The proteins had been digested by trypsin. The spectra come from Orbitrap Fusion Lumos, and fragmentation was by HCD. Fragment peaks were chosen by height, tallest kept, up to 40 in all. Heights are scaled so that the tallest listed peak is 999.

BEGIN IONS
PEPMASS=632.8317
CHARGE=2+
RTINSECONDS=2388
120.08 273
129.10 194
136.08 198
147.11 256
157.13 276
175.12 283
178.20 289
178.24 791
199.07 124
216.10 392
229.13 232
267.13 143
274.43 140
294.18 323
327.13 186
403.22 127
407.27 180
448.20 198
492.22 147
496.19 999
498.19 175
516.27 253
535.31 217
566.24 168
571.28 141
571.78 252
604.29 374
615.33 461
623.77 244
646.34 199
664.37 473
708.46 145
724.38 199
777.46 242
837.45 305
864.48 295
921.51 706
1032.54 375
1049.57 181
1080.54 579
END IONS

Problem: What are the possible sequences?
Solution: TNQGSIEQLFK
Assignment confidence: confident

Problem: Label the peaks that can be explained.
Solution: y8 at 921.51, y5 at 664.37, b2 at 216.10, y9-NH3 at 1032.54, y2 at 294.18, immonium F at 120.08, y1 at 147.11, y6 at 777.46, y1-H2O at 129.10, b3-NH3 at 327.13, y9 at 1049.57, y3 at 407.27, b2-NH3 at 199.07